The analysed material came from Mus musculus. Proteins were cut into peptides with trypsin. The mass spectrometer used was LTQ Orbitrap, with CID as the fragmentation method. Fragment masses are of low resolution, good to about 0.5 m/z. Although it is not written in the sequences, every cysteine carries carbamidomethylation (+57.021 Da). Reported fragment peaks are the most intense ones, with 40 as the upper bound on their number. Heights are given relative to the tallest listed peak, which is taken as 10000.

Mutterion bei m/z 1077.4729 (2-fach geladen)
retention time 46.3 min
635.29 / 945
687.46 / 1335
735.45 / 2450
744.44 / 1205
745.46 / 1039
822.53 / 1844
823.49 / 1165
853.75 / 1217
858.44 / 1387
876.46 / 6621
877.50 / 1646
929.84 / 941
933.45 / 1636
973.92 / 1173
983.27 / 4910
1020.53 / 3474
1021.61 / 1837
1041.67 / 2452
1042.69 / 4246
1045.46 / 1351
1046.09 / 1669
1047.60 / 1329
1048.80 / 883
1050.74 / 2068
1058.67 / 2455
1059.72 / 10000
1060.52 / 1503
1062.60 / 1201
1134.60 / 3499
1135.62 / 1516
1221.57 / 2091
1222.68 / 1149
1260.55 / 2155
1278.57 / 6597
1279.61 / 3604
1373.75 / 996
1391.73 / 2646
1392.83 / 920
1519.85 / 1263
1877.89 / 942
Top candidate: (+42.01)-M(+15.99)DGSGEQLGSGGPTSSEQIMK
Est. probability: 99%
Modifications: acetylation on the N-terminus and oxidation on M1
Calculated monoisotopic mass: 2152.9253 Da
Precursor mass error: +2.8 ppm
Cleavages seen: 10 of 20
Precursor neutral mass: 2152.931 Da
Residues the ladder does not order: D2-S4, G5-E6, P13-T14, S16-K21
Peak annotations: b(8) (876.46) | y(13) (1278.57) | y(20)^2 (983.27) | y(13) isotope (1279.61) | y(11) (1134.60) | y(9) (1020.53) | y(14) (1391.73) | y(6) (735.45) | y(12) (1221.57) | y(7) (822.53) | y(9) isotope (1021.61) | b(8) isotope (877.50) | b(9) (933.45) | y(11) isotope (1135.62) | b(8)-18 (858.44) | y(14)-18^2 (687.46) | y(15) (1519.85) | y(17)^2 (853.75) | y(7) isotope (823.49) | y(12) isotope (1222.68) | y(14)-18 (1373.75) | b(6) (635.29) | y(14) isotope (1392.83)